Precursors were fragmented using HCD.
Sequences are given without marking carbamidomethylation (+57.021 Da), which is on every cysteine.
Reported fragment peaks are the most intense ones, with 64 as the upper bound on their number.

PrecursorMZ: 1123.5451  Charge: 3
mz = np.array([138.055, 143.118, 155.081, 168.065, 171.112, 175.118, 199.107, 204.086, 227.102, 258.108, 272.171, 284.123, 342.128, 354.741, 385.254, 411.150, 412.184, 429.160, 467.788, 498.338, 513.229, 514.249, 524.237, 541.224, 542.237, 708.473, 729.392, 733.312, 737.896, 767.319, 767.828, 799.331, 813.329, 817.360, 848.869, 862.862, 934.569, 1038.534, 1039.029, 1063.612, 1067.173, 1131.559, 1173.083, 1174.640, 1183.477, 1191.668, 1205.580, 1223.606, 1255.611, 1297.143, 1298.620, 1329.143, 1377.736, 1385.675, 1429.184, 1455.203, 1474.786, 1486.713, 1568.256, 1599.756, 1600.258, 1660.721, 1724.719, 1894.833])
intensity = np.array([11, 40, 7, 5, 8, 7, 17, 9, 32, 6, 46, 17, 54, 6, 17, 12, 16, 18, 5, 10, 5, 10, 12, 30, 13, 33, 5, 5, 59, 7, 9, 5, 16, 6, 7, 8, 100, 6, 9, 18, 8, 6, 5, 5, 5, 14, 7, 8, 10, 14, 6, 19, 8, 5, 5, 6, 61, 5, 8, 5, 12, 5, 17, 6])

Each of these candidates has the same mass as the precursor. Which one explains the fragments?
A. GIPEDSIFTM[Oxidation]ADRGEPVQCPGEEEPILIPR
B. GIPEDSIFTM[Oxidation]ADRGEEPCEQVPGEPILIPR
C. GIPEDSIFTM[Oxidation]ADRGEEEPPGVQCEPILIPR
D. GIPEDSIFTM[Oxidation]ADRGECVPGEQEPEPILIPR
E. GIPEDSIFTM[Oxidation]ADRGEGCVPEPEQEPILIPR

D (GIPEDSIFTM[Oxidation]ADRGECVPGEQEPEPILIPR).

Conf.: secure, 99%
Assigned peaks: 175.118 -> y1 | 272.171 -> y2 | 385.254 -> y3 | 498.338 -> y4 | 708.473 -> y6 | 354.741 -> y6²⁺ | 934.569 -> y8 | 467.788 -> y8²⁺ | 1063.612 -> y9 | 1191.668 -> y10 | 1377.736 -> y12 | 1474.786 -> y13 | 737.896 -> y13²⁺ | 1038.534 -> y18²⁺ | 1131.559 -> y20²⁺ | 1255.611 -> y22²⁺ | 1329.143 -> y23²⁺ | 1385.675 -> y24²⁺ | 1429.184 -> y25²⁺ | 1486.713 -> y26²⁺ | 1599.756 -> y28²⁺ | 171.112 -> b2 | 1894.833 -> b17 | 1174.640 -> y10-NH3 | 1223.606 -> y22-CH4SO²⁺ | 1297.143 -> y23-CH4SO²⁺ | 143.118 -> a2 | 155.081 -> internal PG | 199.107 -> internal PE-CO | 227.102 -> internal PE | 258.108 -> internal EQ | 284.123 -> internal PGE | 342.128 -> internal PED | 412.184 -> internal PGEQ | 429.160 -> internal PEDS | 541.224 -> internal PGEQE | 1039.029 -> y18²⁺ isotope | 1600.258 -> y28²⁺ isotope